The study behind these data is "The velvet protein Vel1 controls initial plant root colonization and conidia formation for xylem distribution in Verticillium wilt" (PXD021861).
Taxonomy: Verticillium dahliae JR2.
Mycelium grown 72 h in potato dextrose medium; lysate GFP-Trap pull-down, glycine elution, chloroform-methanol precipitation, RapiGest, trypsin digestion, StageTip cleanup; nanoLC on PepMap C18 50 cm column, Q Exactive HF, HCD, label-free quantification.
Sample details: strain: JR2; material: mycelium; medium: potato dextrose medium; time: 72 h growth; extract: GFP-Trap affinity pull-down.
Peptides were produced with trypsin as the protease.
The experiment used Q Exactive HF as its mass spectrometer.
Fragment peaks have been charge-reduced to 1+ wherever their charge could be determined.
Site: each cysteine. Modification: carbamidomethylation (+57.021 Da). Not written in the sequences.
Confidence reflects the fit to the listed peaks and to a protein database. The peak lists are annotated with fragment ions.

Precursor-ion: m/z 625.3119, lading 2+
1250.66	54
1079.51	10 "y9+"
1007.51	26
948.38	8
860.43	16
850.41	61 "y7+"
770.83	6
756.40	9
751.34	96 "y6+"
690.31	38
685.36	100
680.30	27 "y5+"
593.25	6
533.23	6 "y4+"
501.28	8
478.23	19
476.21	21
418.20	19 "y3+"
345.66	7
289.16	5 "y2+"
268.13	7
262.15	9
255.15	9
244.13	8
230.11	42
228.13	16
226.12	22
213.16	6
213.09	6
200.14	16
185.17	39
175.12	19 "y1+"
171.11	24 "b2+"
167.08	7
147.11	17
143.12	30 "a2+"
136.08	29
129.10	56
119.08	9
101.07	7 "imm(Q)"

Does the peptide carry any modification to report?
None to report.

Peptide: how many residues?
Its length is 11 residues.

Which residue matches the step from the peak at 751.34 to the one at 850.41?
The step is 99.07; valine (V) has residue mass 99.07 and matches it.

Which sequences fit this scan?
AVTQVAFDENR
Match probability: 99%
Could also be: -

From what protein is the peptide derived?
Importin N-terminal domain-containing protein (BJF96_g8420, A0AA44WC47), residues 182 to 192; number of other genes with the same peptide: 1.

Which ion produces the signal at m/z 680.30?
The peak at m/z 680.30 comes from y5+, that is, the last 5 residues (FDENR), charge 1+.

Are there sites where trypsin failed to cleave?
No.

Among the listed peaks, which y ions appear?
y1, y2, y3, y4, y5, y6, y7 and y9.